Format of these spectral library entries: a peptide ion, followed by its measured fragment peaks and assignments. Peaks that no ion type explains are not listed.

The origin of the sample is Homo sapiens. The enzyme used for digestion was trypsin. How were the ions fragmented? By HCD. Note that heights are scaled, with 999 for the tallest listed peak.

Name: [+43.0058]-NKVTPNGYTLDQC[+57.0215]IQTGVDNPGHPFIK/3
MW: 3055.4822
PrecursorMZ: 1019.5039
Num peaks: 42
129.1020 424 y1-H2O
133.0428 151 imm. C(cam)
147.1128 107 y1
212.1026 108 int. PN
242.1500 72 int. IQ
244.0927 90 int. DQ
245.1279 193 int. PF
260.1964 153 y2
268.1405 68 b2-H2O
269.1240 332 b2-NH3
286.1504 235 b2
358.2122 104 int. PFI
367.2079 292 b3-H2O
385.2185 413 b3
404.1238 75 int. DQC[+57.0215]
406.1826 95 int. NPGH
407.2663 76 y3
432.1867 87 int. PNGY
458.2726 84 a4
468.2549 138 b4-H2O
469.2407 103 b4-NH3
486.2662 554 b4
504.3171 999 y4
533.2364 81 int. PNGYT
641.3785 87 y5
649.3479 94 int. PGHPFI
696.3582 71 y13-H2O²⁺
795.4493 671 y7
909.4950 248 y8
917.4516 99 b8
1024.5181 255 y9
1123.5968 74 y10
1180.6115 401 y11
1246.6030 137 b11
1281.6562 434 y12
1286.1293 103 y23²⁺
1374.6704 131 b12
1377.6553 66 y25-NH3²⁺
1391.7134 72 y13-H2O
1392.6932 238 y13-NH3
1409.7167 216 y13
1522.8148 88 y14
How sure: 99%

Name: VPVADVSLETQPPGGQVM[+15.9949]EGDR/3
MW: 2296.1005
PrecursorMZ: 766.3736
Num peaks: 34
169.1337 20 a2
175.1194 35 y1
197.1287 19 b2
212.1032 20 int. PGG
230.1147 46 int. TQ
243.1091 12 int. GGQ
268.1656 21 int. PVA
347.1684 26 y3
383.1919 75 int. PVAD
482.2615 93 b5
499.2434 48 y10-CH4SO²⁺
531.2391 158 y10²⁺
547.7670 310 y11-CH4SO²⁺
553.3358 21 a6
569.2941 25 int. PVADVS
579.7659 999 y11²⁺
581.3344 41 b6
623.2490 23 y5
634.7877 10 y12-H2O²⁺
650.3543 46 b7-H2O
668.3683 47 b7
722.3203 28 y6
763.4356 25 b8-H2O
781.4527 47 b8
900.4188 25 y9-CH4SO
910.4883 110 b9
964.4280 47 y9
993.5233 38 b10-H2O
997.4713 93 y10-CH4SO
1061.4697 158 y10
1094.5292 88 y11-CH4SO
1121.5864 23 b11-H2O
1139.6084 44 b11
1158.5264 185 y11
How sure: 98%

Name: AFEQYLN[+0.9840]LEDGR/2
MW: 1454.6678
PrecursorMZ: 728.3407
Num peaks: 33
120.0807 241 imm. F
136.0758 137 imm. Y
175.1183 23 y1
191.1175 439 a2
219.1131 296 b2
232.1398 257 y2
240.0974 173 int. EQ-H2O
249.1232 20 int. FE-CO
258.1087 158 int. EQ
264.1327 31 int. QY-CO
277.1176 88 int. FE
292.1273 15 int. QY
347.1671 137 y3
348.1530 102 b3
405.1728 58 int. FEQ
409.2060 17 y7²⁺
476.2095 251 b4
545.7616 55 y9-H2O²⁺
546.2542 18 y9-NH3²⁺
589.2934 453 y5
611.2776 36 a5
639.2753 112 b5
686.3083 32 y6-H2O
687.2948 61 y6-NH3
704.3196 999 y6
752.3555 24 b6
799.3868 25 y7-H2O
817.4022 575 y7
980.4681 477 b8
1090.5044 26 y9-H2O
1091.5009 101 b9-H2O
1108.5250 185 y9
1237.5632 113 y10
How sure: 99%

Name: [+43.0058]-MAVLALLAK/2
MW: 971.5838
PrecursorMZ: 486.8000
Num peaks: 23
129.1020 190 y1-H2O
130.0857 59 y1-NH3
147.0578 455 a1
147.1122 207 y1
175.0529 999 b1
185.1279 148 int. LA
200.1397 47 y2-H2O
218.1491 220 y2
227.1749 47 int. LL
246.0895 805 b2
284.1953 263 int. AVL
298.2101 428 int. LAL
317.1637 56 a3
331.2324 224 y3
345.1582 76 b3
355.2329 251 int. AVLA
369.2465 230 int. ALLA
411.2947 48 int. LALL
444.3173 192 y4
515.3541 375 y5
628.4348 883 y6
727.5073 461 y7
798.5389 547 y8
How sure: 90%